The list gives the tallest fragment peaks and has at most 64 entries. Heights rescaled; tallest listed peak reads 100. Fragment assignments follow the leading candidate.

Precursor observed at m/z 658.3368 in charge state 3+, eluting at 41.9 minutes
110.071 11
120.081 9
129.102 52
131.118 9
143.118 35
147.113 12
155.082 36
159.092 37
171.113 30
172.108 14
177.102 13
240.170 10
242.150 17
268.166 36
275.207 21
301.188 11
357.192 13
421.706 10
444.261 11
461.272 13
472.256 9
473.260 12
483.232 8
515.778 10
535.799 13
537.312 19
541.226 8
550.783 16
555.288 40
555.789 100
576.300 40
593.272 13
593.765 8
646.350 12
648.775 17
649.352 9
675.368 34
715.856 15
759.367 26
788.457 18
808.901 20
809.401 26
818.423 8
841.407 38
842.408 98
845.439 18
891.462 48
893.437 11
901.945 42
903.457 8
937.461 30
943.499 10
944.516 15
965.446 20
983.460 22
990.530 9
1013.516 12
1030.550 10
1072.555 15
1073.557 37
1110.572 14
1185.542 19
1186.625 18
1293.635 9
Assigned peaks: y(1)+ +K (147.113); y(2)+ +K (275.207); y(4)+ +AD (461.272); y(5)+ +D (576.300); y(6)+ +V (675.368); y(7)+ +L (788.457); y(8)+ +C (891.462); y(9)+ +V (990.530); y(12)+ +DST (1293.635); y(13)++ +H (715.856); y(14)++ +S (759.367); y(15)++ +V (808.901); y(16)++ +W (901.945); y(17)++ +A (937.461); b(2)+ +VA (171.113); b(3)+ +W (357.192); b(9)+ (983.460); b(11)+ +VC (1185.542); b(11)++ (593.272); y(1)-H2O+ (129.102); b(9)-H2O+ (965.446); b(9)-H2O++ (483.232); a(2)+ (143.118); imm H (110.071); imm W (159.092); y(15)++ 13C (809.401)
Peptide: VAWVSHDSTVCLVDADKK
Confidence: 0.90
Molecular formula: C86H137N23O28S
Monoisotopic mass: 1971.9724 Da
Precursor mass error: +8.2 ppm
Matched intensity: 45%
Precursor neutral mass: 1971.989 Da
Residues the ladder does not order: D7-T9, A15-D16

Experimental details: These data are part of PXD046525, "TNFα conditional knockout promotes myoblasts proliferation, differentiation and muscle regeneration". Sample organism: Mus musculus. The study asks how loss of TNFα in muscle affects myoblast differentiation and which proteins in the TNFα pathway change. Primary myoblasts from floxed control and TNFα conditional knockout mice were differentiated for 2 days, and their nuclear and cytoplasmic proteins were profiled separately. Enzymatic digestion was performed using trypsin. Data were collected with HCD fragmentation on Orbitrap Exploris 480.